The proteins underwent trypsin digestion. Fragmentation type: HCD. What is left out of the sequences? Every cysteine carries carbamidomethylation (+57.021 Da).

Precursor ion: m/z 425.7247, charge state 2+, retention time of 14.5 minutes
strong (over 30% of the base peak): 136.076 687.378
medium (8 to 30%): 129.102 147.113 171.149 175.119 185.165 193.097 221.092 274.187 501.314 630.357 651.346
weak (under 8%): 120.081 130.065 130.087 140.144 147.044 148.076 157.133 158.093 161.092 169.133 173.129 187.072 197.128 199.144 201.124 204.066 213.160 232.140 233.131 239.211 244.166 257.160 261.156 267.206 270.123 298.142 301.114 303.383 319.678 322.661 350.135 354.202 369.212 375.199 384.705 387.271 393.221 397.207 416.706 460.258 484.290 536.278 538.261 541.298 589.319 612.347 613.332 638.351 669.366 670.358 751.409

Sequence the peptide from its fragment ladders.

With m/z 425.7247 and charge 2+, the precursor has a neutral mass of 849.435 Da.

The y ions, taken from the C-terminus, build up from water plus a proton (19.018):
y1 175.119: +156.101 = R
y2 274.187: +99.068 = V
y3 387.271: +113.084 = L/I
y4 501.314: +114.043 = N
y5 630.357: +129.043 = E
y6 687.378: +57.021 = G
From: last y ion; to: whole peptide (MH+); difference: 163.06 = Y

b-ion ladder, read starting at the N-terminus, from a single proton (1.007):
b2 221.092: +220.085 = a gap that fits G + Y (order open)
b3 350.135: +129.043 = E

Matched peptide: YGENIVR. Calculated mass: 849.434 Da. The steps do not tell L from I, so the letters chosen there are not shown by the ladders.

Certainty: 99%
Peak labels:
ion	m/z
y1 +R	175.119
y2 +V	274.187
y3 +I	387.271
y4 +N	501.314
y5 +E	630.357
y6 +G	687.378
b2 +YG	221.092
b3 +E	350.135
y1-NH3	158.093
y2-NH3	257.160
y4-NH3	484.290
y5-H2O	612.347
y5-NH3	613.332
y6-H2O	669.366
y6-NH3	670.358
a2	193.097
int(IV-CO)	185.165
int(GE)	187.072
int(IV)	213.160
int(GEN)	301.114
Y immonium	136.076
Further peaks fit a co-eluting peptide: VVLYNGGK/2 at m/z 425.24, with y1 147.113, b2 199.144, y3 261.156, y4 375.199, y5 538.261, y6 651.346